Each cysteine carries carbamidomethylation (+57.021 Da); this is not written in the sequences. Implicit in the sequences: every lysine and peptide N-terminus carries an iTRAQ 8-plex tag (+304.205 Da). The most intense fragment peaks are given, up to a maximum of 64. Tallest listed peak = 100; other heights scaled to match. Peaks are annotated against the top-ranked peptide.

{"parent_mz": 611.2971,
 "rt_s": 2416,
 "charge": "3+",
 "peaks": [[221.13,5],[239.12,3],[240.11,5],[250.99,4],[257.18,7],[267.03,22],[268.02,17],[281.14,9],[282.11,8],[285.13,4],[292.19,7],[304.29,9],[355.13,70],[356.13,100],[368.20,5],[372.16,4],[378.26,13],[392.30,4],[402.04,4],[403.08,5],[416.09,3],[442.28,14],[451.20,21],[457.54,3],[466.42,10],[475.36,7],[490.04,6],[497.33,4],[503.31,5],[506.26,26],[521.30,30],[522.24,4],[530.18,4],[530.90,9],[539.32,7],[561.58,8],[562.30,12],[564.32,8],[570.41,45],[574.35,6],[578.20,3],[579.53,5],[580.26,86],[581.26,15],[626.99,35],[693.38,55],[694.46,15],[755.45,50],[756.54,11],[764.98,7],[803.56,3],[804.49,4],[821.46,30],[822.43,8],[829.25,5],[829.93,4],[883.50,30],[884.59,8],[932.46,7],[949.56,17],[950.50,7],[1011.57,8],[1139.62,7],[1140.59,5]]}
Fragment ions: y2 (304.29), y3 (451.20), y4 (580.26), y5 (693.38), y6 (821.46), y7 (949.56), y7^2+ (475.36), y8^2+ (539.32), b1 (392.30), b2 (521.30), b4 (755.45), b4^2+ (378.26), b5 (883.50), b5^2+ (442.28), b6 (1011.57), b6^2+ (506.26), b7 (1139.62), b7^2+ (570.41), b8^2+ (626.99), b10^2+ (764.98), y4-H2O (562.30), y7-NH3 (932.46), y7-H2O^2+ (466.42), b2-H2O (503.31), b3-H2O (574.35), b6-H2O^2+ (497.33), a3 (564.32), b2 isotope (522.24), y4 isotope (581.26), y5 isotope (694.46), b4 isotope (756.54), y6 isotope (822.43), b5 isotope (884.59), y7 isotope (950.50), b7 isotope (1140.59)
First choice: SEAYQQQIEM(+15.99)ER - 0.99
Modifications: oxidation on M10 | Precursor mass error: -1.6 ppm | Cleavages seen: 9 of 11 | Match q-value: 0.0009 | Neutral mass: 1830.869 Da

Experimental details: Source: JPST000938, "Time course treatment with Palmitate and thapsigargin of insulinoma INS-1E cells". Organism(s): Rattus rattus. The peptides come from proteins digested with trypsin. Measured on LTQ Orbitrap Velos (CID). Low-resolution MS/MS; allow 0.5 m/z on fragment masses.